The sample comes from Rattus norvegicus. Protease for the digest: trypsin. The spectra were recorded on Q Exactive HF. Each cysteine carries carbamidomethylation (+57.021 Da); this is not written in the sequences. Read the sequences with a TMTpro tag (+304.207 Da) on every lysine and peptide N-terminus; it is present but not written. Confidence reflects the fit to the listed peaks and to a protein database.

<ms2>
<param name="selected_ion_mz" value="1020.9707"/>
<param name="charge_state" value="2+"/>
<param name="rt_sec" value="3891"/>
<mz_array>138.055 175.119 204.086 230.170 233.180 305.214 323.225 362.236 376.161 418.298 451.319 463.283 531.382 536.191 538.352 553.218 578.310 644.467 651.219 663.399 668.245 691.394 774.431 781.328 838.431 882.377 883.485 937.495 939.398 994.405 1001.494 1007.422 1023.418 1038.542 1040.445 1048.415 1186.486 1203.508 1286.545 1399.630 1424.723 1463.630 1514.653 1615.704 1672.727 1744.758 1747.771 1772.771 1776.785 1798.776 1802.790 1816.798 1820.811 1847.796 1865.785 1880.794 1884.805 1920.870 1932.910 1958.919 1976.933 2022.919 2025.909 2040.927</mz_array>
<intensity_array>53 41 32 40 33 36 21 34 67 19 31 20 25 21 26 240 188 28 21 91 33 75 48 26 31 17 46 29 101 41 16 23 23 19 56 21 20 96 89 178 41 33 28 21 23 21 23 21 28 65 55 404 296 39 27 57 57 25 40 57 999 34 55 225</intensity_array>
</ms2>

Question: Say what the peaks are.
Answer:
175.119  y1 +R
553.218  y3 +CW(diox)
668.245  y4 +D
781.328  y5 +L
882.377  y6 +T
939.398  y7 +G
1040.445  y8 +T
1203.508  y9 +Y
1463.630  y11 +IM(ox)
362.236  b1 +G
463.283  b2 +T
578.310  b3 +D
691.394  b4 +I
838.431  b5 +M(ox)
1001.494  b6 +Y
376.161  y2-NH3
536.191  y3-NH3
651.219  y4-NH3
1023.418  y8-NH3
1186.486  y9-NH3
1286.545  y10-CH4SO
1399.630  y11-CH4SO
1514.653  y12-CH4SO
1615.704  y13-CH4SO
774.431  b5-CH4SO
937.495  b6-CH4SO
1038.542  b7-CH4SO
1424.723  b11-CH4SO
663.399  a4
2040.927  parent
305.214  cleaved tag

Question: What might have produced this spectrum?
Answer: GTDIM(ox)YTGTLDCW(diox)R
Confidence in the match: high, 90%